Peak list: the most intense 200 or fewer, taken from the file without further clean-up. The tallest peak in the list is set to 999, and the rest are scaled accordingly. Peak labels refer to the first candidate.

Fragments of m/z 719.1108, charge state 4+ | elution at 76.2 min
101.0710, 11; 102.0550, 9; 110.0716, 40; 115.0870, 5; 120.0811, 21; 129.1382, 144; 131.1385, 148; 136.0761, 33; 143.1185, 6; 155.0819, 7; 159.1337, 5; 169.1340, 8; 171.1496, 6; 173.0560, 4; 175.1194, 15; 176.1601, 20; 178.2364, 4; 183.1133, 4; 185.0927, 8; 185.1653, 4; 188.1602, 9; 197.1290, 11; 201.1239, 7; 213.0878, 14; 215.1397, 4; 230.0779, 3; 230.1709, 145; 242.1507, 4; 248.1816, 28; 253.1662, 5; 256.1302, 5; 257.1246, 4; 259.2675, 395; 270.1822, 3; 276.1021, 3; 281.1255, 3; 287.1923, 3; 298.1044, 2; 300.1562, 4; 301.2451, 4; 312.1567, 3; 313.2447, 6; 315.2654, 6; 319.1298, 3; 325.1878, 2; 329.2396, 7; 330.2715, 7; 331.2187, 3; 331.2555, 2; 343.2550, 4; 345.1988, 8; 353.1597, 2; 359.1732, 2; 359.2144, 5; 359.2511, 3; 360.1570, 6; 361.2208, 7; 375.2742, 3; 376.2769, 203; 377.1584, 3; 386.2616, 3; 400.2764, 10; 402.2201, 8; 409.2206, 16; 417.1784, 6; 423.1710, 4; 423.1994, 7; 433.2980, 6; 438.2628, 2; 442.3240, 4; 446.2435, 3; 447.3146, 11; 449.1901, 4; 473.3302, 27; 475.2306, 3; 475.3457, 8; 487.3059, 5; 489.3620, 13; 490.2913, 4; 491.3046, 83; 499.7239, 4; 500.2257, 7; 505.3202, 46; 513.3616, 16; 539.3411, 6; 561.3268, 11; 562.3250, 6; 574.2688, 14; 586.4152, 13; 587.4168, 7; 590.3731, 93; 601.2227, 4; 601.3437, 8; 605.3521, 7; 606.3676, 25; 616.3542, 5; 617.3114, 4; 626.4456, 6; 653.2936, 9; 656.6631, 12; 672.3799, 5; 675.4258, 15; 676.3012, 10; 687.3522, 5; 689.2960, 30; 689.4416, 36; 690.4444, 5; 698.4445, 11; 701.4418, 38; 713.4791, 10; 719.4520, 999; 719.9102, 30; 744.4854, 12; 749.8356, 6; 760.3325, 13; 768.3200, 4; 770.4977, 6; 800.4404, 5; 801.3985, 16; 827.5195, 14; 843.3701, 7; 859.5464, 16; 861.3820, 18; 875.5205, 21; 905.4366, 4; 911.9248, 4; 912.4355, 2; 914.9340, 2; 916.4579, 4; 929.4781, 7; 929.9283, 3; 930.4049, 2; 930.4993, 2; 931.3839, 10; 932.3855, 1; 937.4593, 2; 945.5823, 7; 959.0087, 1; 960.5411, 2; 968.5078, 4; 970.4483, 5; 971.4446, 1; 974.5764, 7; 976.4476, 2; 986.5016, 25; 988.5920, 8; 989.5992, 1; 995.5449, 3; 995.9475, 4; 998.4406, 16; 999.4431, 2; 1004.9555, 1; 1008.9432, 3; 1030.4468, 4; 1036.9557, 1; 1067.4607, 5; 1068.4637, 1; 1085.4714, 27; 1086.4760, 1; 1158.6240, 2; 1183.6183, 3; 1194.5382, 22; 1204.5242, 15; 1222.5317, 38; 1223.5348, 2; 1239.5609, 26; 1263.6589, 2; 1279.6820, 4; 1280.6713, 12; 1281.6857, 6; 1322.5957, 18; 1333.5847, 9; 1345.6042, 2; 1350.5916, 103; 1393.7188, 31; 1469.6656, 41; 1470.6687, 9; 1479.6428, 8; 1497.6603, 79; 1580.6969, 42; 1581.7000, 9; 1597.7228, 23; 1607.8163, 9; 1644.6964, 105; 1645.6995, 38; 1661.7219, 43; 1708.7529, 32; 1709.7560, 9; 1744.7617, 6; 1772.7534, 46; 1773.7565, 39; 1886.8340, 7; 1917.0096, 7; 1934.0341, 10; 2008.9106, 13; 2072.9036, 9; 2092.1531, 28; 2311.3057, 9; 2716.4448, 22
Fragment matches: y(1)+ +K(tmt) 376.2769, y(2)+ +D 491.3046, y(3)+ +V 590.3731, y(4)+ +V 689.4416, y(6)+ +GL 859.5464, y(7)+ +E 988.5920, b(1)+ +(tmt)-D 345.1988, b(3)+ +ND 574.2688, b(4)+ +D 689.2960, b(5)+ +A 760.3325, b(6)+ +T 861.3820, b(7)+ +H 998.4406, b(7)++ 499.7239, b(8)+ +S 1085.4714, b(9)+ +H 1222.5317, b(10)+ +Q 1350.5916, b(11)+ +F 1497.6603, b(12)+ +M(ox) 1644.6964, b(13)+ +Q 1772.7534, y(1)-NH3+ 359.2511, y(9)-H2O++ 606.3676, b(6)-H2O+ 843.3701, b(8)-H2O+ 1067.4607, b(9)-H2O+ 1204.5242, b(11)-H2O+ 1479.6428, b(12)-CH4SO+ 1580.6969, b(13)-CH4SO+ 1708.7529, a(7)+ 970.4483, a(9)+ 1194.5382, a(10)+ 1322.5957, a(11)+ 1469.6656, a(13)+ 1744.7617, internal GLV 270.1822, internal IEG 300.1562, internal SHQ 353.1597, internal QFM(ox) 423.1710, internal SHQF 500.2257, imm(Q) 101.0710, imm(E) 102.0550, imm(H) 110.0716, imm(F) 120.0811, whole tag 230.1709, reporter 129.1382, reporter 131.1385, y(4)+ M+1 690.4444, a(7)+ M+1 971.4446, y(7)+ M+1 989.5992, b(7)+ M+1 999.4431, b(8)-H2O+ M+1 1068.4637, b(8)+ M+1 1086.4760, b(9)+ M+1 1223.5348, a(11)+ M+1 1470.6687, b(12)-CH4SO+ M+1 1581.7000, b(12)+ M+1 1645.6995, b(13)-CH4SO+ M+1 1709.7560, b(13)+ M+1 1773.7565
Likeliest peptide: (tmt)-DNDDATHSHQFM(ox)QIEGLVVDK(tmt)
Assignment confidence: 0.99
Modifications: a TMT 6/10/11-plex tag on the N-terminus, oxidation on M12 and a TMT 6/10/11-plex tag on K21
Calculated monoisotopic mass: 2872.4067 Da
Share of listed intensity explained: 41%
Bonds covered: 18 of 20
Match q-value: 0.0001
From protein: Phenylalanine--tRNA ligase alpha subunit (pheS, P17921)
Species: Bacillus subtilis
Order taken from the database: N2-D3, G16-L17

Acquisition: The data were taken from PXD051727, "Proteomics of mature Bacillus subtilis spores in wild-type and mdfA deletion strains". The origin of the sample is Bacillus subtilis PY79. Conditions of this sample: strain: PY79; material: mature spores; extract: high pH reversed-phase peptide fraction; fraction: 3. The protease used was trypsin. Note that the instrument was Orbitrap Fusion.